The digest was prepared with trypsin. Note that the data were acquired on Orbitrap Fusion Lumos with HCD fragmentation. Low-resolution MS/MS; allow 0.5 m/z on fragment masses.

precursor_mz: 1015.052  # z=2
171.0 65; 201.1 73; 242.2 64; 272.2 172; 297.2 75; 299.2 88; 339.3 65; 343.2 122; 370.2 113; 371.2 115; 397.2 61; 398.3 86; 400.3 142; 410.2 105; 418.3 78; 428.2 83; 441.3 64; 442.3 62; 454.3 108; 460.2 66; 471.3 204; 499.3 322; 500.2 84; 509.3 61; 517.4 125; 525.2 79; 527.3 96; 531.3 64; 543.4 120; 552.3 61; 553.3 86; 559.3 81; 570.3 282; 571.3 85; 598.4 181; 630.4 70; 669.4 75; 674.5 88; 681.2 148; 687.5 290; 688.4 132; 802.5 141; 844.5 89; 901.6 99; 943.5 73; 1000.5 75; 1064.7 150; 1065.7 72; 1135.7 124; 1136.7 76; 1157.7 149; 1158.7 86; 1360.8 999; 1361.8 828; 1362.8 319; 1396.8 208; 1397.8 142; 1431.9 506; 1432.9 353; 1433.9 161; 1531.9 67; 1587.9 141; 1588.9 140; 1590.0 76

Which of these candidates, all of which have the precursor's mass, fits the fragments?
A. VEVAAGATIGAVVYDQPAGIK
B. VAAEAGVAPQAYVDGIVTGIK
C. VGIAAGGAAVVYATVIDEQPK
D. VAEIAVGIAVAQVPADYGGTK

The answer is B. b and y ions matched: 3 for A, 19 for B, 5 for C and 3 for D.

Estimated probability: 0.99
Fragment assignments: 1360.8 y_13, 1361.8 y_13 iso1, 1431.9 y_14, 1432.9 y_14 iso1, 499.3 b_6, 687.5 y_7, 570.3 a_7, 471.3 a_6, 598.4 b_7, 1064.7 y_10, 681.2 y_13++, 400.3 y_4-H2O, 802.5 y_8, 1587.9 y_16, 1588.9 y_16 iso1, 688.4 y_7 iso1, 517.4 y_5, 1135.7 y_11, 343.2 a_4, 371.2 b_4, 901.6 y_9, 299.2 y_3-H2O, 500.2 b_6 iso1, 418.3 y_4, 1136.7 y_11 iso1, 1065.7 y_10 iso1, 630.4 y_6, 171.0 b_2, 242.2 b_3, 442.3 b_5